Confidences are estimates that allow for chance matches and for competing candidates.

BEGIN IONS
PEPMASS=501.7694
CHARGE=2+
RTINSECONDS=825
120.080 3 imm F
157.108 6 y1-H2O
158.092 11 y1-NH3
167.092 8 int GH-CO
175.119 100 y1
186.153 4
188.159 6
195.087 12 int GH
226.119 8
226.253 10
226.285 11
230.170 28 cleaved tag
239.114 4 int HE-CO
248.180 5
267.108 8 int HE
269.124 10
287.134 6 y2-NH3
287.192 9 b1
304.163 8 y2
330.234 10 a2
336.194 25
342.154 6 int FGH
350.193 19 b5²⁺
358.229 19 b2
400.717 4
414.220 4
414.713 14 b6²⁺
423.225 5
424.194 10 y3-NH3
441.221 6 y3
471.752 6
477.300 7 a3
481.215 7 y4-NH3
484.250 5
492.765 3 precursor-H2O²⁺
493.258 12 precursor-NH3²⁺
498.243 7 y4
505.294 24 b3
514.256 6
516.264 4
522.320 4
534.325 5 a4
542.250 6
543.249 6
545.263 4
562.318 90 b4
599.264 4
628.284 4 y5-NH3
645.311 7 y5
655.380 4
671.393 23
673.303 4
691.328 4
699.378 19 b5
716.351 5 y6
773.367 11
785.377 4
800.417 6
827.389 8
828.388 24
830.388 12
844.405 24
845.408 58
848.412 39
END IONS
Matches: {"(+229.16)-GAFGHER": "high"}
PTMs: a TMT 6/10/11-plex tag on the N-terminus; Elemental formula: C41[13C]4H68N13[15N]O12; Bond coverage: 6 of 6; Taxon: Homo sapiens

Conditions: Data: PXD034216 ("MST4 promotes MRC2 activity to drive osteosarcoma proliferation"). The sample originates from Homo sapiens. The peptides result from digestion with trypsin. The instrument in this experiment was Orbitrap Fusion; ions were fragmented by HCD.